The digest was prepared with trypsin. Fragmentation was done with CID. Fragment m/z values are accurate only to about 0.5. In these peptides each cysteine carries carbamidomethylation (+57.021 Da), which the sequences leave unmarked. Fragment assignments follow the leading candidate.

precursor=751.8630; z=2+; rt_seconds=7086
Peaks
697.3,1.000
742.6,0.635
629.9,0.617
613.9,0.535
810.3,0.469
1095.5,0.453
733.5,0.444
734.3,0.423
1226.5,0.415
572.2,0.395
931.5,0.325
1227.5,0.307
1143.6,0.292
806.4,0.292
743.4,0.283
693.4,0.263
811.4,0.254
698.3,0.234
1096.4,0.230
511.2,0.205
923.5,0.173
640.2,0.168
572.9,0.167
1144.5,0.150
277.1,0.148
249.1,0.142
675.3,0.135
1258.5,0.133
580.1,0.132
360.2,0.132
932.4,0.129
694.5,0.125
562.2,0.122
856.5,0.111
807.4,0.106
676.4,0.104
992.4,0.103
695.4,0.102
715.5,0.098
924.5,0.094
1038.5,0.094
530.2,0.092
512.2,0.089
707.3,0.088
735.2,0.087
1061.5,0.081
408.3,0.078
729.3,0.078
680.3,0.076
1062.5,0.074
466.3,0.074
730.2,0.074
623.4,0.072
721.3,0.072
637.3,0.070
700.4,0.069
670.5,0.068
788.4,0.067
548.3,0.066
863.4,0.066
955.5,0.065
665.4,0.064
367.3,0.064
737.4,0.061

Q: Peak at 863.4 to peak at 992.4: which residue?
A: Delta = 129.0; match: glutamate (E) (residue mass 129.0).

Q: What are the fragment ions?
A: 697.3: y7, 742.6: precursor-18^2+, 613.9: y12^2+, 810.3: y8, 1095.5: y11, 1226.5: y12, 1227.5: y12 13C, 806.4: b7, 693.4: b6, 811.4: y8 13C, 698.3: y7 13C, 1096.4: y11 13C, 511.2: y5, 923.5: y9, 640.2: y6, 277.1: b2, 249.1: a2, 675.3: b6-18, 580.1: b5, 694.5: b6 13C, 562.2: b5-18, 807.4: b7 13C, 992.4: b9, 924.5: y9 13C, 1038.5: y10, 512.2: y5 13C, 408.3: b3, 680.3: y7-17, 670.5: y13^2+, 788.4: b7-18, 548.3: y11^2+, 863.4: b8, 665.4: a6, 367.3: y3

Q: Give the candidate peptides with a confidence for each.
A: YLMGDILGEGSYGK
Confidence: 0.99
Competing matches: none